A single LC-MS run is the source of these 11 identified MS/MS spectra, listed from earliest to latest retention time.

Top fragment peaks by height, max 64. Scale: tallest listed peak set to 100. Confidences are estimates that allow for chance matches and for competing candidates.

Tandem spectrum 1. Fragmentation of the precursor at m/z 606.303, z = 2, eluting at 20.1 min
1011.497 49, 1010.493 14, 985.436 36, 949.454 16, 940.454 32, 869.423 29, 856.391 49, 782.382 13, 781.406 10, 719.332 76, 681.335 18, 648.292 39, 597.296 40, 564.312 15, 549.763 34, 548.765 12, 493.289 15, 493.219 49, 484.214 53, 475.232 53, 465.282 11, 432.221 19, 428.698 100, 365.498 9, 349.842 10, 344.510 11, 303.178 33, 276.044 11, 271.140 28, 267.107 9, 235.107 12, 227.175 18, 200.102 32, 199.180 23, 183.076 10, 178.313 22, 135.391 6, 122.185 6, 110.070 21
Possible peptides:
1. LLEHATDEQR: 99%
Intensity explained: 59%
Bonds covered: 7 of 9
Annotated peaks: 110.070 -> immonium H | 199.180 -> a2 | 227.175 -> b2 | 267.107 -> int. EH | 303.178 -> y2 | 428.698 -> y7 2+ | 432.221 -> y3 | 484.214 -> y8-H2O 2+ | 493.219 -> y8 2+ | 549.763 -> y9 2+ | 564.312 -> b5 | 597.296 -> parent-H2O 2+ | 648.292 -> y5 | 719.332 -> y6 | 856.391 -> y7 | 985.436 -> y8

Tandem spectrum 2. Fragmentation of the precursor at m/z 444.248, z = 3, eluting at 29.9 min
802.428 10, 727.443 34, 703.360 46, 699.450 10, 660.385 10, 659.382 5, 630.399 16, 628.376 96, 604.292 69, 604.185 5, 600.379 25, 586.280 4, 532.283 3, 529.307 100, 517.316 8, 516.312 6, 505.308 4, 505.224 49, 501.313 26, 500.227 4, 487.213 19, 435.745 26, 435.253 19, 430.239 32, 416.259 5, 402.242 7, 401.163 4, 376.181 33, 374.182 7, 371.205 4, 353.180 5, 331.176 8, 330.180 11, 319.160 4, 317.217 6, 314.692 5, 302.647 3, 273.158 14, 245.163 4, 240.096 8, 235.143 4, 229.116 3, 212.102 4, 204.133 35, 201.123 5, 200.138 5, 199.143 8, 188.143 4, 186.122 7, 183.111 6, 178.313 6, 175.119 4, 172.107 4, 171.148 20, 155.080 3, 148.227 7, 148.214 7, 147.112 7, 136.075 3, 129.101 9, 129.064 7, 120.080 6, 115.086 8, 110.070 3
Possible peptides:
1. RTTAVVVVEGDGK: 99%
Intensity explained: 72%
Bonds covered: 9 of 12
Annotated peaks: 129.101 -> y1-H2O | 147.112 -> y1 | 171.148 -> int. VV-CO | 186.122 -> y2-H2O | 199.143 -> int. VV | 201.123 -> int. VE-CO | 204.133 -> y2 | 229.116 -> int. VE | 302.647 -> y6 2+ | 314.692 -> b6 2+ | 319.160 -> y3 | 376.181 -> y4 | 401.163 -> int. VEGD | 402.242 -> a4 | 430.239 -> b4 | 487.213 -> y5-H2O | 501.313 -> a5 | 505.224 -> y5 | 529.307 -> b5 | 586.280 -> y6-H2O | 600.379 -> a6 | 604.292 -> y6 | 628.376 -> b6 | 699.450 -> a7 | 703.360 -> y7 | 727.443 -> b7 | 802.428 -> y8

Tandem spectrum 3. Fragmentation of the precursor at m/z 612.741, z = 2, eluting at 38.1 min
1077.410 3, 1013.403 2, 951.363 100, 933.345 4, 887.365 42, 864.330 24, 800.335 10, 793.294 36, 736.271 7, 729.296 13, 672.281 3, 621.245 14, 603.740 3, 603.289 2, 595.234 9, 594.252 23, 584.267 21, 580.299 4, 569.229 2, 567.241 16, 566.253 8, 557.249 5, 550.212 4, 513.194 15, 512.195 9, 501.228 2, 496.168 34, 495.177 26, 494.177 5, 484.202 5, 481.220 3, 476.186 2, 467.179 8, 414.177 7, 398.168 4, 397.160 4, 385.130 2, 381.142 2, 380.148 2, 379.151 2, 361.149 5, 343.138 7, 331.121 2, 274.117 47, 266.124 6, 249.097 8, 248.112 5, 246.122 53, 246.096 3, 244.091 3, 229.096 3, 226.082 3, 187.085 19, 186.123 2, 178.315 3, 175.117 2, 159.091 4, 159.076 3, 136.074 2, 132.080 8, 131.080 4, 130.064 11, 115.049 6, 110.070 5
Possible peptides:
1. SWSAGDAC[Nethylmaleimide]M[Oxidation]R: 99%
Intensity explained: 58%
Bonds covered: 8 of 9
Annotated peaks: 131.080 -> int. SA-CO | 159.076 -> int. SA | 159.091 -> immonium W | 175.117 -> y1 | 244.091 -> int. AGD | 246.122 -> a2 | 274.117 -> b2 | 331.121 -> int. SAGD | 343.138 -> b3-H2O | 361.149 -> b3 | 414.177 -> b4-H2O | 467.179 -> y8-H2O 2+ | 476.186 -> y8 2+ | 550.212 -> y3 | 557.249 -> y4-CH4SO | 569.229 -> y9 2+ | 603.740 -> parent-H2O 2+ | 621.245 -> y4 | 729.296 -> y6-CH4SO | 736.271 -> y5 | 793.294 -> y6 | 800.335 -> y7-CH4SO | 864.330 -> y7 | 887.365 -> y8-CH4SO | 933.345 -> y8-H2O | 951.363 -> y8

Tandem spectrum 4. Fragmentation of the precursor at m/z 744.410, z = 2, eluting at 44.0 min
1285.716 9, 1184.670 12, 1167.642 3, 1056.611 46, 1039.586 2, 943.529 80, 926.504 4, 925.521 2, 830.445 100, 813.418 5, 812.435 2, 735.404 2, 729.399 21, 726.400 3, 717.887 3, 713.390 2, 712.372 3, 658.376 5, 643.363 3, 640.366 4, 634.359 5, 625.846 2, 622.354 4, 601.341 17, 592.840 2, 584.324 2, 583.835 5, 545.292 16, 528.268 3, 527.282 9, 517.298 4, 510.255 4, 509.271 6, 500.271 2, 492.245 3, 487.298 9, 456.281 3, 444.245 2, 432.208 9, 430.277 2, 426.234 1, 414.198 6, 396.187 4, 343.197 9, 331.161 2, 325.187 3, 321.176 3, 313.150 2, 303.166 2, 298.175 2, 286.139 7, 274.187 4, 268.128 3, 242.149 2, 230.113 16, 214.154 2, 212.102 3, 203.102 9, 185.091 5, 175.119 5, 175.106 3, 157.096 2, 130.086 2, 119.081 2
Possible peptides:
1. TTTQLITQNGGVVR: 99%
Intensity explained: 91%
Bonds covered: 11 of 13
Annotated peaks: 157.096 -> int. GV | 175.106 -> a2 | 175.119 -> y1 | 185.091 -> b2-H2O | 203.102 -> b2 | 212.102 -> int. TQ-H2O | 214.154 -> int. QL-CO | 230.113 -> int. TQ | 242.149 -> int. QL | 274.187 -> y2 | 286.139 -> b3-H2O | 313.150 -> int. TTQ-H2O | 325.187 -> int. TQL-H2O | 331.161 -> int. TTQ | 343.197 -> int. TQL | 414.198 -> b4-H2O | 430.277 -> y4 | 432.208 -> b4 | 444.245 -> int. TTQL | 456.281 -> int. TQLI | 487.298 -> y5 | 517.298 -> a5 | 527.282 -> b5-H2O | 528.268 -> b5-NH3 | 545.292 -> b5 | 583.835 -> y11-H2O 2+ | 592.840 -> y11 2+ | 601.341 -> y6 | 634.359 -> y12-H2O 2+ | 640.366 -> b6-H2O | 643.363 -> y12 2+ | 658.376 -> b6 | 712.372 -> y7-NH3 | 729.399 -> y7 | 735.404 -> parent-H2O 2+ | 812.435 -> y8-H2O | 813.418 -> y8-NH3 | 830.445 -> y8 | 925.521 -> y9-H2O | 926.504 -> y9-NH3 | 943.529 -> y9 | 1039.586 -> y10-NH3 | 1056.611 -> y10 | 1167.642 -> y11-NH3 | 1184.670 -> y11 | 1285.716 -> y12

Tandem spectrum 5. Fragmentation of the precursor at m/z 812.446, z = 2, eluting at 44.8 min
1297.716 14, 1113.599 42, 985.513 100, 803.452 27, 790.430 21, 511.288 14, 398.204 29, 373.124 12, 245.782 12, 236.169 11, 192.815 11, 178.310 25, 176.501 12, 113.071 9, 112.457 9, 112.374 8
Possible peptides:
1. TPQAIKPVEGVPMTR: 90%
Intensity explained: 63%
Bonds covered: 4 of 14
Annotated peaks: 398.204 -> b4 | 511.288 -> b5 | 803.452 -> parent-H2O 2+ | 985.513 -> y9 | 1113.599 -> y10 | 1297.716 -> y12

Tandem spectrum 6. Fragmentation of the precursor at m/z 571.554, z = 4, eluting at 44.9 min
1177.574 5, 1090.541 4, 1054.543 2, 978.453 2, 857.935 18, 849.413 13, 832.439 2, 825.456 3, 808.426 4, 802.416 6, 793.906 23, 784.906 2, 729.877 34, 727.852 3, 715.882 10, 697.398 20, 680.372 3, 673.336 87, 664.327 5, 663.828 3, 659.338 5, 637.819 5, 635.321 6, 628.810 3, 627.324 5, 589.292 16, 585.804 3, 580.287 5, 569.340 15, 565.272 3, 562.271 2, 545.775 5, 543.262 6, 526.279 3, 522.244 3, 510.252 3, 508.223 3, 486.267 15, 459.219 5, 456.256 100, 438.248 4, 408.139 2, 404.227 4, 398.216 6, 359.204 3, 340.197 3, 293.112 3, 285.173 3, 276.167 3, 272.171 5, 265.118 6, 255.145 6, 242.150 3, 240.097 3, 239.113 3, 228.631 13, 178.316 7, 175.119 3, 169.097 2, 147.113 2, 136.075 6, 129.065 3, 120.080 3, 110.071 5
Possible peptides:
1. LFHQTPSAHASPAIQQLPSPR: 99%
Intensity explained: 77%
Bonds covered: 15 of 20
Annotated peaks: 110.071 -> immonium H | 120.080 -> immonium F | 169.097 -> int. PA | 175.119 -> y1 | 228.631 -> y4 2+ | 242.150 -> int. IQ | 255.145 -> y2-NH3 | 272.171 -> y2 | 276.167 -> y5-H2O 2+ | 285.173 -> y5 2+ | 340.197 -> y6-H2O 2+ | 359.204 -> y3 | 398.216 -> b3 | 404.227 -> y7-H2O 2+ | 438.248 -> y4-H2O | 456.256 -> y4 | 510.252 -> b9 2+ | 526.279 -> b4 | 545.775 -> b10 2+ | 569.340 -> y5 | 580.287 -> b11-H2O 2+ | 589.292 -> b11 2+ | 627.324 -> b5 | 628.810 -> b12-H2O 2+ | 637.819 -> b12 2+ | 664.327 -> b13-H2O 2+ | 673.336 -> b13 2+ | 680.372 -> y6-NH3 | 697.398 -> y6 | 729.877 -> b14 2+ | 784.906 -> b15-H2O 2+ | 793.906 -> b15 2+ | 808.426 -> y7-NH3 | 825.456 -> y7 | 857.935 -> b16 2+ | 1090.541 -> b10 | 1177.574 -> b11

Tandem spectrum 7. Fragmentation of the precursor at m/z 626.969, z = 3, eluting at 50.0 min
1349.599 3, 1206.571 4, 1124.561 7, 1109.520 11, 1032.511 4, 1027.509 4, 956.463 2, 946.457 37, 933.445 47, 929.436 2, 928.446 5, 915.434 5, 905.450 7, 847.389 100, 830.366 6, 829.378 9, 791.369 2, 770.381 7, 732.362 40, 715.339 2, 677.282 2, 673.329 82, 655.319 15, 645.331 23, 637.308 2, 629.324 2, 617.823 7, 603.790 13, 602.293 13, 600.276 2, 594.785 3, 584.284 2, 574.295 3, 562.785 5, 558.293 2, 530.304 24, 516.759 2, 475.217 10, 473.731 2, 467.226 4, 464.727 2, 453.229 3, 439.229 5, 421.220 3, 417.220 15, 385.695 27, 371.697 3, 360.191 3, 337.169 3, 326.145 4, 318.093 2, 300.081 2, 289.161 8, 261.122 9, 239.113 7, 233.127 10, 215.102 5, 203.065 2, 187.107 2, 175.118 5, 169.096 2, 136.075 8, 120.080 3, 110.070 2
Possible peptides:
1. THSLYAPYVDSDLQNR: 98%
Intensity explained: 93%
Bonds covered: 14 of 15
Annotated peaks: 110.070 -> immonium H | 136.075 -> immonium Y | 169.096 -> int. AP | 175.118 -> y1 | 187.107 -> int. VD-CO | 203.065 -> int. DS | 215.102 -> int. VD | 233.127 -> int. PY-CO | 239.113 -> b2 | 261.122 -> int. PY | 289.161 -> y2 | 300.081 -> int. DSD-H2O | 318.093 -> int. DSD | 326.145 -> b3 | 337.169 -> b6 2+ | 360.191 -> int. PYV | 385.695 -> b7 2+ | 417.220 -> y3 | 421.220 -> b4-H2O | 439.229 -> b4 | 464.727 -> y8-H2O 2+ | 467.226 -> b8 2+ | 473.731 -> y8 2+ | 475.217 -> int. PYVD | 516.759 -> b9 2+ | 530.304 -> y4 | 574.295 -> a5 | 584.284 -> b5-H2O | 594.785 -> y10-H2O 2+ | 602.293 -> b5 | 603.790 -> y10 2+ | 645.331 -> y5 | 655.319 -> b6-H2O | 673.329 -> b6 | 715.339 -> y6-NH3 | 732.362 -> y6 | 770.381 -> b7 | 829.378 -> y7-H2O | 830.366 -> y7-NH3 | 847.389 -> y7 | 905.450 -> a8 | 915.434 -> b8-H2O | 928.446 -> y8-H2O | 929.436 -> y8-NH3 | 933.445 -> b8 | 946.457 -> y8 | 1032.511 -> b9 | 1109.520 -> y9 | 1206.571 -> y10 | 1349.599 -> b12

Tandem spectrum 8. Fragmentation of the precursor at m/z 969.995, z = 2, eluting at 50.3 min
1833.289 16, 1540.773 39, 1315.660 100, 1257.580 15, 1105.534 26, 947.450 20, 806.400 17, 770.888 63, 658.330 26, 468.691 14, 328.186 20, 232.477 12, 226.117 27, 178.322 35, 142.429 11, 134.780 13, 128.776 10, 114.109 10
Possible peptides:
1. LDVAPQPLSASSANSAASPR: 90%
Intensity explained: 71%
Bonds covered: 5 of 19
Protein match: Proteophosphoglycan ppg4 (FGENESH: predicted gene_1.34, A0A0K3C5Q5)
Location: 118-137
Species: Rhodotorula toruloides
Annotated peaks: 226.117 -> int. PQ | 328.186 -> b3 | 658.330 -> y14 2+ | 770.888 -> y16 2+ | 806.400 -> y17 2+ | 947.450 -> y10 | 1105.534 -> y12 | 1315.660 -> y14 | 1540.773 -> y16

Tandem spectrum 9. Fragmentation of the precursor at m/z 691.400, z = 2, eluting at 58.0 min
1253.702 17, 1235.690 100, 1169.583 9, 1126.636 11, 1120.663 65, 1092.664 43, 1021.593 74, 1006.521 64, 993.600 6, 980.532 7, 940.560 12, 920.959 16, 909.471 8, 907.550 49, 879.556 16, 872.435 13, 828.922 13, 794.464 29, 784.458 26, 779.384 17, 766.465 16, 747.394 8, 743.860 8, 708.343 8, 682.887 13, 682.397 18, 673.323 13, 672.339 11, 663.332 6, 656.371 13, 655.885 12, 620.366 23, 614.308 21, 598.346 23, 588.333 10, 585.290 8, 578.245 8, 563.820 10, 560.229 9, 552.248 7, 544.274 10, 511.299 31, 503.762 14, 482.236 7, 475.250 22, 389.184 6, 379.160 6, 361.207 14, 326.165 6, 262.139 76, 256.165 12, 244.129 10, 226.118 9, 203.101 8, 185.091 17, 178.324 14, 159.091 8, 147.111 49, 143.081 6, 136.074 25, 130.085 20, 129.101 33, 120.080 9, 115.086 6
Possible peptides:
1. AALWRPVINVDK: 99%
Intensity explained: 66%
Bonds covered: 10 of 11
Annotated peaks: 115.086 -> a2 | 129.101 -> y1-H2O | 130.085 -> y1-NH3 | 143.081 -> b2 | 147.111 -> y1 | 159.091 -> immonium W | 244.129 -> y2-H2O | 256.165 -> b3 | 262.139 -> y2 | 361.207 -> y3 | 475.250 -> y4 | 511.299 -> b9 2+ | 563.820 -> y9 2+ | 588.333 -> y5 | 598.346 -> b5 | 620.366 -> y10 2+ | 655.885 -> y11 2+ | 682.397 -> parent-H2O 2+ | 682.887 -> parent-NH3 2+ | 784.458 -> y7 | 794.464 -> b7 | 879.556 -> a8 | 907.550 -> b8 | 940.560 -> y8 | 993.600 -> a9 | 1021.593 -> b9 | 1092.664 -> a10 | 1120.663 -> b10 | 1126.636 -> y9 | 1235.690 -> b11

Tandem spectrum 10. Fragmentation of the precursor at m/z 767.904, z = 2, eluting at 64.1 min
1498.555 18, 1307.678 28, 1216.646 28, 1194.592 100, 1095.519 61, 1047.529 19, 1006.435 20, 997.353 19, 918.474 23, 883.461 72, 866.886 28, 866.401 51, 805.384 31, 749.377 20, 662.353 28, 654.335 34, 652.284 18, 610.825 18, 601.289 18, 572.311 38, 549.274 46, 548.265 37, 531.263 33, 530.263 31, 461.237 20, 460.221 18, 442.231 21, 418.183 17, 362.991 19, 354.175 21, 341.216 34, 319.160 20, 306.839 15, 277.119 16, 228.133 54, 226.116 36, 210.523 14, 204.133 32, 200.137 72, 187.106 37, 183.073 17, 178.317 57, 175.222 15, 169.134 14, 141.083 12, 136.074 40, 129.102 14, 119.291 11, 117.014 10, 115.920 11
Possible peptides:
1. NLIVC[Nethylmaleimide]GHVLAADGK: 90%
Intensity explained: 39%
Bonds covered: 6 of 13
Annotated peaks: 129.102 -> y1-H2O | 187.106 -> y2-NH3 | 200.137 -> a2 | 204.133 -> y2 | 228.133 -> b2 | 319.160 -> y3 | 341.216 -> b3 | 461.237 -> y5 | 548.265 -> y10 2+ | 654.335 -> y12 2+ | 1095.519 -> y10 | 1194.592 -> y11 | 1216.646 -> b11 | 1307.678 -> y12

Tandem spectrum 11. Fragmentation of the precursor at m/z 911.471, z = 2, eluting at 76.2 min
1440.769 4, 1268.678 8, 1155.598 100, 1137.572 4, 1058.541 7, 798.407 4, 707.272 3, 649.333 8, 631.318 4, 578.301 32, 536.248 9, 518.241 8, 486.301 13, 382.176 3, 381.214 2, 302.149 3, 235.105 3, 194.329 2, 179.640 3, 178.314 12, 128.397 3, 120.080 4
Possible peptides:
1. SFFATLPPSVSSDPTLR: 90%
Intensity explained: 83%
Bonds covered: 6 of 16
Protein match: eIF-2-alpha kinase activator GCN1 (FGENESH: predicted gene_2.539, A0A0K3C738)
Location: 310-326
Species: Rhodotorula toruloides
Annotated peaks: 120.080 -> immonium F | 235.105 -> b2 | 381.214 -> int. PPSV | 382.176 -> b3 | 486.301 -> y4 | 536.248 -> b5-H2O | 578.301 -> y11 2+ | 649.333 -> b6-H2O | 1058.541 -> y10 | 1137.572 -> y11-H2O | 1155.598 -> y11 | 1268.678 -> y12 | 1440.769 -> y14

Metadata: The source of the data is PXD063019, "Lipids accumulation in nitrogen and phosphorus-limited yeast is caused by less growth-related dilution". The study's record names Yarrowia lipolytica and Rhodotorula toruloides. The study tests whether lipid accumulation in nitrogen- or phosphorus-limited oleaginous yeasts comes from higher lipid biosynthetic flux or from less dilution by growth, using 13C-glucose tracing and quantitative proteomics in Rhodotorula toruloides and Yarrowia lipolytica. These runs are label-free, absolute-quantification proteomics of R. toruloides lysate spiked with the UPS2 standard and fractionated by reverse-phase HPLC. Sample conditions: strain: IFO0880; material: cells; method: label-free data-dependent acquisition, Orbitrap Fusion Lumos. The proteins underwent trypsin digestion. Fragmentation method: HCD.